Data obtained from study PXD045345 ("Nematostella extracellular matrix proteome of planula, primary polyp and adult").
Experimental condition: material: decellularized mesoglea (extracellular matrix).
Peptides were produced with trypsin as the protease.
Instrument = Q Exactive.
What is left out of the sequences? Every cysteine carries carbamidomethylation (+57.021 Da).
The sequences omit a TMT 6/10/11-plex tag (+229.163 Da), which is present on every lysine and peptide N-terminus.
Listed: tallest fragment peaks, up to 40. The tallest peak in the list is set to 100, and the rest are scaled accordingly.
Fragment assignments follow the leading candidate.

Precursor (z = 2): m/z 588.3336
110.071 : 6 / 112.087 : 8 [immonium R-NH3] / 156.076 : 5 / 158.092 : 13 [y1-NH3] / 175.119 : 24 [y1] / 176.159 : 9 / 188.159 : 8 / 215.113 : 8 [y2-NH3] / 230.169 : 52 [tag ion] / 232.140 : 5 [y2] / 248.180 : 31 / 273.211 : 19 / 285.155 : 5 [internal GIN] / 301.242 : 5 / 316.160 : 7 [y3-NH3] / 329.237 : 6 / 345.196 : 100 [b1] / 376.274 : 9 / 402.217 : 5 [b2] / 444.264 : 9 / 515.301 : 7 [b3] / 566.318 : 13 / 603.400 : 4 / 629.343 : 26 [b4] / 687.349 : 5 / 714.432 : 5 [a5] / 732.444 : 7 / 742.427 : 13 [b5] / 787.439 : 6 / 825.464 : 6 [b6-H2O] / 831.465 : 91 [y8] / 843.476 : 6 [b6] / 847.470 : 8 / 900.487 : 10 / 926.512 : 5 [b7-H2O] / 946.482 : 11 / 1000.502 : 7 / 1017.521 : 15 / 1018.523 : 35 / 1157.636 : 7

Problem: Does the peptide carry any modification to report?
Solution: Yes, it carries deamidation on N1.

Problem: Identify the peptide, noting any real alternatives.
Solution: N(deam)GINLTTGR
Probability: 99%

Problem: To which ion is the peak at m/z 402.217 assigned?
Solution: m/z 402.217: b2, the first 2 residues (NG), charge 1+.

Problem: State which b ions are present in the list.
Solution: b1, b2, b3, b4, b5 and b6.